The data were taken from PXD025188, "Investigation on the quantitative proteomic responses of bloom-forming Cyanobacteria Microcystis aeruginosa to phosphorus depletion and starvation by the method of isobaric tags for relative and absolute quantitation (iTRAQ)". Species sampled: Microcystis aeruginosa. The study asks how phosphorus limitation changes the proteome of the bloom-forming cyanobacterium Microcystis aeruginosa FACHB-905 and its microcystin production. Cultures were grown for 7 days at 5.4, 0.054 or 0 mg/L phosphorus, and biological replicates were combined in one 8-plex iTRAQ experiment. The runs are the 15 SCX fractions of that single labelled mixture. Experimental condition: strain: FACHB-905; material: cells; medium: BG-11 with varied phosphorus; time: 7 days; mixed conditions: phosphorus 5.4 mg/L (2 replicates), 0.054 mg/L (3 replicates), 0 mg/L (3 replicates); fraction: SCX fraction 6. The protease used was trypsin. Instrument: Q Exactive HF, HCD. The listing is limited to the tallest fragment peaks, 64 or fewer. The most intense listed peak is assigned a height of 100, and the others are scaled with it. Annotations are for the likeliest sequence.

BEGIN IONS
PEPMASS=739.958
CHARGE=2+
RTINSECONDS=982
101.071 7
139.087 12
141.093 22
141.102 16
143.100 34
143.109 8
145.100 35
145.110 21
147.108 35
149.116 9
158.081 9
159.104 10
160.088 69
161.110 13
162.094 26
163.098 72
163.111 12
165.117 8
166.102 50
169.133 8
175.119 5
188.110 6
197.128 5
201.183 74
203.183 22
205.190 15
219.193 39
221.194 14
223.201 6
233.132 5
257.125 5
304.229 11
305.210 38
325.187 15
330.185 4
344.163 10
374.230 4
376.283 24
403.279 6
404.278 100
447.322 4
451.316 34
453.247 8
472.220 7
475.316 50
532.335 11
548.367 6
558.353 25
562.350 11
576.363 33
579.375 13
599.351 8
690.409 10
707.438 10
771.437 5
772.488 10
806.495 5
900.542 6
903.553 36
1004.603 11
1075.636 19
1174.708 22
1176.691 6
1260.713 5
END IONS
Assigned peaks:
mz,ion
404.278,b1
475.316,b2
305.210,whole tag
903.553,y5
451.316,y1
576.363,b3
558.353,b3-18
376.283,a1
1075.636,y7
325.187,PVQ internal
579.375,y2
562.350,y2-17
1004.603,y6
707.438,y3
690.409,y3-17
772.488,b5
453.247,PVQQ internal
101.071,Imm-Q
548.367,a3
900.542,b6
806.495,y4
447.322,a2
Candidate sequences: {"(+304.21)-VATPVQQK(+304.21)": "99%"}
Modified residues: an iTRAQ 8-plex tag on the N-terminus and an iTRAQ 8-plex tag on K8; Molecular formula: C52[13C]14H115N17[15N]2O18; Theoretical neutral mass: 1477.9078 Da; Intensity explained: 38%; Backbone bonds with an ion: 7 of 7; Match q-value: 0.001; Neutral mass: 1477.901 Da; Order not shown by the fragments: none